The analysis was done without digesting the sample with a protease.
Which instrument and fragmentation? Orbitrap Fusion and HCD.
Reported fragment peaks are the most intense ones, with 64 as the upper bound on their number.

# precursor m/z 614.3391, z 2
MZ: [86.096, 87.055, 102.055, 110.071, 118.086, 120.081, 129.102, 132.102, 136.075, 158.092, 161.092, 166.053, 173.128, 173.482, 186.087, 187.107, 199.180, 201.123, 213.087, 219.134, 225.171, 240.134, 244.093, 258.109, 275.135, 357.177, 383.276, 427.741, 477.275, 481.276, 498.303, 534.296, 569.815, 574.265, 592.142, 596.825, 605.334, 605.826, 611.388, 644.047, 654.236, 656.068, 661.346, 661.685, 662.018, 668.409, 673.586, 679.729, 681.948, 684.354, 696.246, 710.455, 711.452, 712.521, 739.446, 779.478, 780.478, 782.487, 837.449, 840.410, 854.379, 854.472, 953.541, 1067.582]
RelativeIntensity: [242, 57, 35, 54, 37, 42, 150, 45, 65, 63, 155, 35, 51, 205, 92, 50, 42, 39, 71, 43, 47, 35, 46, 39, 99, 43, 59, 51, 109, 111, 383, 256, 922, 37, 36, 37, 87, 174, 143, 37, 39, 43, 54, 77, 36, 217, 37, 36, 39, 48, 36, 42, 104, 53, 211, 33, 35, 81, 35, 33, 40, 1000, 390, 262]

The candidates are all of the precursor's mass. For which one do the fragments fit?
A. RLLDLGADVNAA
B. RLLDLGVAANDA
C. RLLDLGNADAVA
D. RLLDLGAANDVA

Which one? A, RLLDLGADVNAA. Matched b and y ion counts: 14 for A, 5 for B, 5 for C and 6 for D.

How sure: very high, 99%
Peak assignments:
86.096	immonium L/I
87.055	immonium N
158.092	int NA-CO
161.092	y2
186.087	int NA
244.093	int GAD
258.109	y3-NH3
275.135	y3
357.177	y4-NH3
383.276	b3
427.741	b8++
477.275	b9++
481.276	b4-NH3
498.303	b4
534.296	b10++
569.815	b11++
605.334	precursor-H2O++
605.826	precursor-NH3++
611.388	b5
668.409	b6
711.452	a7
739.446	b7
837.449	b8-NH3
854.472	b8
953.541	b9
1067.582	b10